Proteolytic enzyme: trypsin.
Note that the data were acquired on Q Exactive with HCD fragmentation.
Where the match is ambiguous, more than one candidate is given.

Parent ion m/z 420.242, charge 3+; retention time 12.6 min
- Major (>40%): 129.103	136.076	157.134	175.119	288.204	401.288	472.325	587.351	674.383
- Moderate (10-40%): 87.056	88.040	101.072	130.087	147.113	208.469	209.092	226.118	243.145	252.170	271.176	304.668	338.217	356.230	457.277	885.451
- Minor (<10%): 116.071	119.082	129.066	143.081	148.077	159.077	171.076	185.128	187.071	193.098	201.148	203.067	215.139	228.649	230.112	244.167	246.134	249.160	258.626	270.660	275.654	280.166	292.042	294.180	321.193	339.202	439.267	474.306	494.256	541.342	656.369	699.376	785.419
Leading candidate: (cam)-GKLTNTADLIR
P(correct): 0.50
Could also be: GK(cam)LTNTADLIR (0.20); something else (0.30)
Fragment annotation, assuming the first:
175.119,y1
288.204,y2
401.288,y3
201.148,y3^2+
587.351,y5
294.180,y5^2+
243.145,b2
356.230,b3
457.277,b4
271.176,y2-NH3
785.419,y7-NH3
226.118,b2-NH3
338.217,b3-H2O
339.202,b3-NH3
439.267,b4-H2O
87.056,a1
159.077,internal AD-CO
187.071,internal AD
215.139,internal LT
88.040,imm. D